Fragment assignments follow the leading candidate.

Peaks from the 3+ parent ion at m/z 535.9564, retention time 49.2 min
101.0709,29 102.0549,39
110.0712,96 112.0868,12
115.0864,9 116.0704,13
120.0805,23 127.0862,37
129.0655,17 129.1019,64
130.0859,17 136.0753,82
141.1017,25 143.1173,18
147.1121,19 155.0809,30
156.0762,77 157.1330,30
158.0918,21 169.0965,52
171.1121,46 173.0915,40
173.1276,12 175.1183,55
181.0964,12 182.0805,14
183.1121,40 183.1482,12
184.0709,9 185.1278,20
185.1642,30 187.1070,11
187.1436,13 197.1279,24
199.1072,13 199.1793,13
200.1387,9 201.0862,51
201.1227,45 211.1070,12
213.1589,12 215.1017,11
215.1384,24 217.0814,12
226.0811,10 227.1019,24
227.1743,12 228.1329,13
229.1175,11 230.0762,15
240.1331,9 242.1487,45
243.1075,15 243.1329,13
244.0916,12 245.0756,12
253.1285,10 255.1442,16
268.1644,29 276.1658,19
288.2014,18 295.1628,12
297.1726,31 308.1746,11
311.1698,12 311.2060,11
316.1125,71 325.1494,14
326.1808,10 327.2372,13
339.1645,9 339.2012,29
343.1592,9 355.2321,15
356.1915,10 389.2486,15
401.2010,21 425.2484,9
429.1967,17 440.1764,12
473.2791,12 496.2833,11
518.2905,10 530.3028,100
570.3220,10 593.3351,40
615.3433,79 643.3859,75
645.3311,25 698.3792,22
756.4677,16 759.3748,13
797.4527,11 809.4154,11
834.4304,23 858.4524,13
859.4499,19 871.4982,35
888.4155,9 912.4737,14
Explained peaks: [(156.0762, "y1"), (255.1442, "y2"), (326.1808, "y3"), (425.2484, "y4"), (496.2833, "y5"), (593.3351, "y6"), (297.1726, "y6^2"), (809.4154, "y8"), (570.3220, "b5"), (698.3792, "b7"), (797.4527, "b8"), (912.4737, "b9"), (101.0709, "Imm-Q"), (110.0712, "Imm-H")]
Peptide call: KVDVQAGVDTPAVAVH
Assignment confidence: very likely
PTMs: none | Elemental formula: C70H116N20O23 | Calculated mass: 1604.8522 Da | Matched intensity: 16% | Measured neutral mass: 1604.847 Da | Order not fixed by the main ion series: K1-Q5, A6-G7

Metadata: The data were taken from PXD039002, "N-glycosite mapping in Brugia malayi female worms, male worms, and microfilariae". Biological source: Brugia malayi. Recorded for this sample: material: microfilariae; time: microfilariae; treatment: PNGase F deglycosylation in 18O water; extract: total tryptic peptides (no enrichment). Protease used: trypsin. Instrument: Q Exactive (fragmentation by HCD).